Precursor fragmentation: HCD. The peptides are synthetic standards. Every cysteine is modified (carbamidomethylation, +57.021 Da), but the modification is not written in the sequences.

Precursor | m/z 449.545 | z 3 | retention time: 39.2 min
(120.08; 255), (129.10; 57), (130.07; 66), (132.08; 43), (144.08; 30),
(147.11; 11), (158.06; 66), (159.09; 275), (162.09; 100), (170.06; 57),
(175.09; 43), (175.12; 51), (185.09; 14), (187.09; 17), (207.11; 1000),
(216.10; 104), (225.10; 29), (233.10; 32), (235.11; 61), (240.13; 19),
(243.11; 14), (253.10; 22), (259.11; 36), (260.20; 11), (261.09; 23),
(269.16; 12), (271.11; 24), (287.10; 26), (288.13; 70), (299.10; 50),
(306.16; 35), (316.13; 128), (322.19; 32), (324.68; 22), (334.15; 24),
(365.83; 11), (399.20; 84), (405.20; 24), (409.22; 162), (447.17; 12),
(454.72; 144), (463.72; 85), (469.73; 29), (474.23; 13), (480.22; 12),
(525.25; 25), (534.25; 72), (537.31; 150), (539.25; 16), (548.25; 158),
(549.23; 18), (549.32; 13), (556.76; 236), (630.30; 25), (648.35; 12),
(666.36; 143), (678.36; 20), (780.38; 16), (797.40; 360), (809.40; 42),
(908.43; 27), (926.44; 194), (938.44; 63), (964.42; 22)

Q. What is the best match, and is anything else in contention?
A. SFWEMEKSFR
Assignment confidence: 99%

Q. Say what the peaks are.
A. 175.12 y1, 322.19 y2, 409.22 y3, 537.31 y4, 269.16 y4^2, 666.36 y5, 797.40 y6, 399.20 y6^2, 926.44 y7, 463.72 y7^2, 556.76 y8^2, 630.30 y9^2, 235.11 b2, 648.35 y5-18, 324.68 y5-18^2, 780.38 y6-17, 908.43 y7-18, 454.72 y7-18^2, 548.25 y8-17^2, 207.11 a2, 233.10 int(EM-28), 261.09 int(EM), 288.13 int(WE-28), 306.16 int(FW-28), 316.13 int(WE), 334.15 int(FW), 447.17 int(WEM), 120.08 Imm-F, 159.09 Imm-W

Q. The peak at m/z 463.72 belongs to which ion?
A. The peak at m/z 463.72 comes from y7^2, that is, the last 7 residues (EMEKSFR), charge 2+.

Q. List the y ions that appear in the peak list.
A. y1, y2, y3, y4, y5, y6, y7, y8 and y9.

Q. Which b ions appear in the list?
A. b2.

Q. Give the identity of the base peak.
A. The signal at m/z 207.11 corresponds to a2, namely the first 2 residues (SF), charge 1+, minus CO.